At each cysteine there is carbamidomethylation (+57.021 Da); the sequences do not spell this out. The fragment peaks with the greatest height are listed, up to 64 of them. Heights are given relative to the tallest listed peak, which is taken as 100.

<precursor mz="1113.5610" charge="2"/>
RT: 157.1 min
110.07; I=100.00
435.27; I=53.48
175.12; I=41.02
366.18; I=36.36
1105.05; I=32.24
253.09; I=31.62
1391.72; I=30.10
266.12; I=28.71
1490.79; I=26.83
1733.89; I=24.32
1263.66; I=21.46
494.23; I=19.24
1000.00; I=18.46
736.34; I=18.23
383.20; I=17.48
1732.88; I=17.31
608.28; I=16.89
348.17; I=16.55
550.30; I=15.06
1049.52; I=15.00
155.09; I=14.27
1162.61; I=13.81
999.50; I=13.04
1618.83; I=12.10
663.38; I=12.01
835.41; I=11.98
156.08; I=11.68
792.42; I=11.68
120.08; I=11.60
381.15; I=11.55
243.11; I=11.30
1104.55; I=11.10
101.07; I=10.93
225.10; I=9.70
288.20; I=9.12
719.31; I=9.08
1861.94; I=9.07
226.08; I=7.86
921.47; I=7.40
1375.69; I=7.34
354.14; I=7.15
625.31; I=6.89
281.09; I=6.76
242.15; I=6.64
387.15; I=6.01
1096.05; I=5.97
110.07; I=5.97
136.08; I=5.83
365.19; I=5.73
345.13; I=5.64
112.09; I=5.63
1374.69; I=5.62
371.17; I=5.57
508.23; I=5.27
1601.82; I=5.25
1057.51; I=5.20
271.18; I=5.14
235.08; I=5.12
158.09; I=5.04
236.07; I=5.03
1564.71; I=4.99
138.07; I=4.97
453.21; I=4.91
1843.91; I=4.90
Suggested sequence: IDHQNQVQTLQEEIDFIR
Estimated probability: 0.99
Modifications: none | Molecular formula: C96H152N28O33 | Error: -0.1 ppm | Backbone bonds with an ion: 16 of 17 | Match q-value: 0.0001 | Neutral mass: 2225.107 Da | Order not fixed by the main ion series: I1-D2
Fragment annotation:
immonium Q	101.07
immonium H	110.07
immonium R-NH3	112.09
immonium F	120.08
y1-NH3	158.09
y1	175.12
int DH-CO	225.10
int LQ	242.15
int QN	243.11
int DH	253.09
int HQ	266.12
y2-NH3	271.18
y2	288.20
b3-H2O	348.17
b3	366.18
int QNQ	371.17
int DHQ	381.15
int QEE	387.15
y3	435.27
b4	494.23
int HQNQ	508.23
y4	550.30
b5	608.28
y5	663.38
b6-NH3	719.31
b6	736.34
y6	792.42
b7	835.41
y7	921.47
y16 2+	999.50
y16 2+ isotope	1000.00
y8	1049.52
precursor-H2O 2+	1104.55
precursor-NH3 2+	1105.05
y9	1162.61
y10	1263.66
y11-NH3	1374.69
y11-NH3 isotope	1375.69
y11	1391.72
y12	1490.79
y13-NH3	1601.82
y13	1618.83
y14	1732.88
y14 isotope	1733.89
y15-NH3	1843.91

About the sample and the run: The sample originates from Brugia malayi. Worm lysis in SDS/DTT, FASP trypsin digestion, optional Fbs1-GYR N-glycopeptide enrichment, PNGase F deglycosylation in 18O water; nanoLC C18 (Aurora 25 cm) 180 min gradient, Q Exactive, top-10 stepped-energy HCD, technical triplicates. Sample conditions: material: whole worms; time: adult male; treatment: PNGase F deglycosylation in 18O water; extract: total tryptic peptides (no enrichment). Digestion protease: trypsin. Acquired on Q Exactive.